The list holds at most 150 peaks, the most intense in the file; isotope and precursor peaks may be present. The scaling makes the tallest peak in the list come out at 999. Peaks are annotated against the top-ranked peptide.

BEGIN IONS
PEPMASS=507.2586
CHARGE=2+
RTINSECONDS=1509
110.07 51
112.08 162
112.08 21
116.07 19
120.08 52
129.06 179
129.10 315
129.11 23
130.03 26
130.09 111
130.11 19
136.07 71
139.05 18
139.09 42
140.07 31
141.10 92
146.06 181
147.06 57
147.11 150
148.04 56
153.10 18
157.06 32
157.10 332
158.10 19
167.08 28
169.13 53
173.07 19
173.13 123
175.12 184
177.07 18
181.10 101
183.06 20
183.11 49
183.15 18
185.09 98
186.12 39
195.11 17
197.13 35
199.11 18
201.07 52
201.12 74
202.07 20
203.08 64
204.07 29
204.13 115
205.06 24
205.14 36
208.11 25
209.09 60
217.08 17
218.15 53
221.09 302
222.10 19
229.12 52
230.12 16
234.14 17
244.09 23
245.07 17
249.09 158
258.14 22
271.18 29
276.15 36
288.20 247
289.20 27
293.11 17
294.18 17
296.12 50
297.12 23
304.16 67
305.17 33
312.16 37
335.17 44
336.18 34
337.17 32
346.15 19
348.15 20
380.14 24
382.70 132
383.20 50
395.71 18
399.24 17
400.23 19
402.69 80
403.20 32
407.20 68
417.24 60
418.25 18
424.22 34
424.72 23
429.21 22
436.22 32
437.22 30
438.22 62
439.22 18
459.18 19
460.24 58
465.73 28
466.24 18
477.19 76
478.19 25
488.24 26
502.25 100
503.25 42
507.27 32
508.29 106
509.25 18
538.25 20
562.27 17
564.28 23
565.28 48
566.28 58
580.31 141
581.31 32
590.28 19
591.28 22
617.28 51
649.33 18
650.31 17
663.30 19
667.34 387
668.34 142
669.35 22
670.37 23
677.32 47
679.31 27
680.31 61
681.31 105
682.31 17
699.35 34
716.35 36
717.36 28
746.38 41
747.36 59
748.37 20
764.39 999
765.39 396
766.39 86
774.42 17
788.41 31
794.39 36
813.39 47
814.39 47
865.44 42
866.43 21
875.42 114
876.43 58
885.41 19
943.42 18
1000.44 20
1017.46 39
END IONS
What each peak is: y1+ 147.11 | y2+ 276.15 | y4+ 502.25 | y5+ 617.28 | y6+ 716.35 | y7+ 813.39 | y7++ 407.20 | b2+ 201.12 | y1-H2O+ 129.10 | y1-NH3+ 130.09 | y2-H2O+ 258.14 | b2-H2O+ 183.11 | a2+ 173.13 | y4+ iso1 503.25 | y7+ iso1 814.39
Best match: SIPVDPEEK
Confidence: highly likely, 90%
Cleavages seen: 6 of 8; Species: Homo sapiens; Precursor neutral mass: 1012.503 Da; Order taken from the database: S1-I2, P6-E7

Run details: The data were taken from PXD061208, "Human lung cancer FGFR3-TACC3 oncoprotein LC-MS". Sample: Homo sapiens. Enzymatic digestion was performed using trypsin. Measured on Orbitrap Exploris 480 (HCD).